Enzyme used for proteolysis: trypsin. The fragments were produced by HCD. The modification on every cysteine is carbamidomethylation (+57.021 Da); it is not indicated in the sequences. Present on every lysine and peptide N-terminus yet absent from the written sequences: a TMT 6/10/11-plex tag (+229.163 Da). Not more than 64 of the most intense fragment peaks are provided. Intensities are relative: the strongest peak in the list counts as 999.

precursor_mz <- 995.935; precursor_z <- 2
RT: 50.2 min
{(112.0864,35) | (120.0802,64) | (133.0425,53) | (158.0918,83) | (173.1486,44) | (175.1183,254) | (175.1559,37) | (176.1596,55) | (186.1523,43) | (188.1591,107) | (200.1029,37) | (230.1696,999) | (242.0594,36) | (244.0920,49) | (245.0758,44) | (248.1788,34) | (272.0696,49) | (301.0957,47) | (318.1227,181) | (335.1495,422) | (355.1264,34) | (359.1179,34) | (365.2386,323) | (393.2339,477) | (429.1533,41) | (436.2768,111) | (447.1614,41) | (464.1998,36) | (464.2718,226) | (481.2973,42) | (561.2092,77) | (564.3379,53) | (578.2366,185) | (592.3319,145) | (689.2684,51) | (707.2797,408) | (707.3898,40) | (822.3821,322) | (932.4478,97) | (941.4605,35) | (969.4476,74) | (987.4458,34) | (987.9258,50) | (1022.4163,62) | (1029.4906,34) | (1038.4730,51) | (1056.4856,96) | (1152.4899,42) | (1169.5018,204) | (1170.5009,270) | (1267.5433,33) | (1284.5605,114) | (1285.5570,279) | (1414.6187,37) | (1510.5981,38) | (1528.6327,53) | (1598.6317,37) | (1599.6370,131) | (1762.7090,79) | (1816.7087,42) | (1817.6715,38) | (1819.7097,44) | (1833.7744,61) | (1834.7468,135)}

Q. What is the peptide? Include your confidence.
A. YAQDDFSLDENECR - 0.99

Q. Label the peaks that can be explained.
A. 112.09 -> imm R-NH3; 120.08 -> imm F; 133.04 -> imm C(cam); 158.09 -> y1-NH3; 175.12 -> y1; 200.10 -> internal-AQ; 230.17 -> whole tag; 244.09 -> internal-QD; 245.08 -> internal-DE; 318.12 -> y2-NH3; 335.15 -> y2; 359.12 -> internal-QDD; 365.24 -> a1; 393.23 -> b1; 436.28 -> a2; 447.16 -> y3-NH3; 464.20 -> y3; 464.27 -> b2; 561.21 -> y4-NH3; 564.34 -> a3; 578.24 -> y4; 592.33 -> b3; 689.27 -> y5-H2O; 707.28 -> y5; 822.38 -> b5; 941.46 -> a6; 969.45 -> b6; 1022.42 -> y8; 1038.47 -> b7-H2O; 1056.49 -> b7; 1169.50 -> y9; 1170.50 -> y9 isotope; 1510.60 -> y12-NH3; 1598.63 -> y13